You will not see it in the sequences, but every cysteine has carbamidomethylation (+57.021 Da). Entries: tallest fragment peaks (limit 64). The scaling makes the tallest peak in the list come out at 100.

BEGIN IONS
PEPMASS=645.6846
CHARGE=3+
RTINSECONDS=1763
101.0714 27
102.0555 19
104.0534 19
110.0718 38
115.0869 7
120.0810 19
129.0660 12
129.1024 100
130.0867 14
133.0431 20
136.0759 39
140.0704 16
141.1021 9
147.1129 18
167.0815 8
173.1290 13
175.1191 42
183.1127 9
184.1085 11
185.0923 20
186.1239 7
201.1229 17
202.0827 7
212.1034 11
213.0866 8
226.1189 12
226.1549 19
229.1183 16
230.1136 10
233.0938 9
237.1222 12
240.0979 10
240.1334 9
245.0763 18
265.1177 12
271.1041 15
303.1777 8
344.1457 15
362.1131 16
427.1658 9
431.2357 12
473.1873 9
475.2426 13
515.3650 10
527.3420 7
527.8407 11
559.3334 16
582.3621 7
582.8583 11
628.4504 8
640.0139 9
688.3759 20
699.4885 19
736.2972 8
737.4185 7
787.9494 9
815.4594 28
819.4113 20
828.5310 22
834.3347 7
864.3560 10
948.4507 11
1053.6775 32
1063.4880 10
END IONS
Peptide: QTMTYEQPKEAIVIRK
Match confidence: 0.99
Alternatives: none in contention
Mods: none
Chemical formula: C85H143N23O26S
Theoretical neutral mass: 1934.0295 Da
Cleavages seen: 9 of 15
Precursor neutral mass: 1934.032 Da
Ion assignments: a(1) = 101.0714; immonium E = 102.0555; immonium M = 104.0534; y(1)-H2O = 129.1024; y(1)-NH3 = 130.0867; immonium Y = 136.0759; y(1) = 147.1129; b(2)-H2O = 212.1034; b(2)-NH3 = 213.0866; b(2) = 230.1136; y(4) = 515.3650; y(9)++ = 527.3420; y(10)-H2O++ = 582.3621; y(10)-NH3++ = 582.8583; y(5) = 628.4504; precursor-NH3+++ = 640.0139; y(6) = 699.4885; b(6)-H2O = 736.2972; y(12)++ = 737.4185; y(13)++ = 787.9494; y(7) = 828.5310; b(7)-H2O = 864.3560; y(9) = 1053.6775

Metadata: The sample material stems from Homo sapiens. The digest was prepared with trypsin. Tandem mass spectra were obtained by HCD.